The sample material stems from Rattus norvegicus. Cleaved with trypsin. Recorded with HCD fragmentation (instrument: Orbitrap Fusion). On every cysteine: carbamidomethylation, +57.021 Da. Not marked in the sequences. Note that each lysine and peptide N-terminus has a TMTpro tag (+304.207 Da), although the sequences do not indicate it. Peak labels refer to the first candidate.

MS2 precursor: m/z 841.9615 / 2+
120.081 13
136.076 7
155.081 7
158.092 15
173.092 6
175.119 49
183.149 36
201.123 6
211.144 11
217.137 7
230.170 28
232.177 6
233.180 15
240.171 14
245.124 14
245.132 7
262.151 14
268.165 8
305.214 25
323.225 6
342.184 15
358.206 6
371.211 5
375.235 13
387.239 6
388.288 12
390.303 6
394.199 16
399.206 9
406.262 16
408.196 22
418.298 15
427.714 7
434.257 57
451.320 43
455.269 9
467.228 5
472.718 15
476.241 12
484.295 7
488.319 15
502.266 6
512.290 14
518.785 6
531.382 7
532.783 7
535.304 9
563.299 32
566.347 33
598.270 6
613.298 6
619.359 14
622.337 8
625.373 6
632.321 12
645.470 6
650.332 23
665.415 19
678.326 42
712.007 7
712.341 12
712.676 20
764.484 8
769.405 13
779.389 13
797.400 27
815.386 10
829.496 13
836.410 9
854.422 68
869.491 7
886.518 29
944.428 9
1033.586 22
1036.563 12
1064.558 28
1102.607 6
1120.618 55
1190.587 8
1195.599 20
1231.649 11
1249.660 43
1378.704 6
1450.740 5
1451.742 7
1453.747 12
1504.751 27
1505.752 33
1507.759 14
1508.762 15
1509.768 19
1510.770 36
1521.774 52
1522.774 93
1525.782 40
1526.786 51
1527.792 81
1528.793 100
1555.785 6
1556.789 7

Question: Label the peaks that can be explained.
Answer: {"b5": 854.422, "b1": 434.257, "y10": 1120.618, "y1": 175.119, "y11": 1249.660, "b2": 563.299, "y8": 886.518, "b7": 1064.558, "b4": 797.400, "whole tag": 305.214, "b3": 650.332, "y9": 1033.586, "b8": 1195.599, "a1": 406.262, "int. PIM": 342.184, "y1-NH3": 158.092, "y4": 488.319, "y2-NH3": 245.124, "y5": 619.359, "y2": 262.151, "y7": 829.496, "a4": 769.405, "b4-H2O": 779.389, "imm F": 120.081, "y3": 375.235, "b3-H2O": 632.321, "a7": 1036.563, "y11-H2O": 1231.649, "int. PIMI": 455.269, "b5-H2O": 836.410, "a2": 535.304, "int. GPIM": 399.206, "a3": 622.337, "int. GPI": 268.165, "y8-NH3": 869.491, "y10-H2O": 1102.607, "y3-NH3": 358.206}

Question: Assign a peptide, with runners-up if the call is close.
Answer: EESFGPIMIISR
Certainty: 99%

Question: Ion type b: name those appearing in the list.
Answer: b1, b2, b3, b4, b5, b7 and b8.

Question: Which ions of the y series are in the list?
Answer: y1, y2, y3, y4, y5, y7, y8, y9, y10 and y11.

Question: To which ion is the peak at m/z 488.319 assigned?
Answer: m/z: 488.319 | Ion: y4 | Description: the last 4 residues (IISR), charge 1+

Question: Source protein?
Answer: Cytosolic 10-formyltetrahydrofolate dehydrogenase (Aldh1l1, P28037), residues 803 to 814; it is shared, with other genes numbering 1.